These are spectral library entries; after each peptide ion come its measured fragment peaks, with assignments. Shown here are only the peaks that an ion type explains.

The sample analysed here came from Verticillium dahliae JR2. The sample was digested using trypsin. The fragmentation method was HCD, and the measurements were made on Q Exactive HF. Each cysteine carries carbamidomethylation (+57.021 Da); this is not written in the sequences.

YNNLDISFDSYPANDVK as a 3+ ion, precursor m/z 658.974
136.076 685 imm. Y
141.103 47 int(PA-CO)
147.113 95 y(1)+
169.097 77 int(PA)
173.128 37 int(IS-CO)
200.139 30 int(NL-CO)
201.123 85 int(IS)
207.114 140 int(SF-CO)
228.135 67 int(NL)
229.093 35 int(NN)
229.119 38 int(LD)
230.077 29 int(ND)
235.108 75 int(SF)
246.182 178 y(2)+
261.086 32 b(2)-NH3+
263.103 79 int(FD)
278.114 157 b(2)+
283.141 89 int(PAN)
301.114 43 int(AND)
322.175 184 y(6)++
329.145 29 int(NDV)
332.124 54 int(SFD-H2O)
342.176 25 int(NNL)
343.161 54 int(NLD)
350.135 100 int(SFD)
361.209 49 y(3)+
375.130 14 b(3)-NH3+
392.155 100 b(3)+
398.168 467 int(PAND)
437.167 23 int(SFDS)
457.202 49 int(NNLD)
463.218 23 int(DISF)
475.251 81 y(4)+
477.247 27 a(4)+
497.237 132 int(PANDV)
505.242 65 b(4)+
546.290 89 y(5)+
603.241 58 b(5)-NH3+
620.268 148 b(5)+
625.327 30 y(6)-H2O+
626.312 36 y(6)-NH3+
643.342 999 y(6)+
716.325 53 b(6)-NH3+
733.354 64 b(6)+
802.370 37 b(7)-H2O+
806.406 107 y(7)+
820.384 44 b(7)+
893.435 85 y(8)+
990.457 24 y(9)-H2O+
1008.467 92 y(9)+
Estimated probability: 99%

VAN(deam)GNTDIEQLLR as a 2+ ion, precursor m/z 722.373
101.072 179 imm. Q
102.056 73 imm. E
143.118 991 a(2)+
171.113 461 b(2)+
175.119 667 y(1)+
244.092 102 int(AN(deam)G)
286.141 59 b(3)+
287.099 321 int(N(deam)GN)
288.204 332 y(2)+
330.166 68 int(TDI)
358.162 999 int(DIE)
388.147 84 int(N(deam)GNT)
401.286 363 y(3)+
485.265 87 y(8)-H2O++
512.314 49 y(4)-NH3+
529.344 460 y(4)+
542.296 81 y(9)-H2O++
542.786 70 y(9)-NH3++
628.318 91 y(11)-H2O++
628.812 85 y(11)-NH3++
664.333 86 y(12)-NH3++
672.841 202 y(12)++
771.474 655 y(6)+
886.498 762 y(7)+
987.549 740 y(8)+
1101.581 253 y(9)+
1158.610 258 y(10)+
1256.612 81 y(11)-NH3+
1273.634 741 y(11)+
1344.683 74 y(12)+
Estimated probability: 99%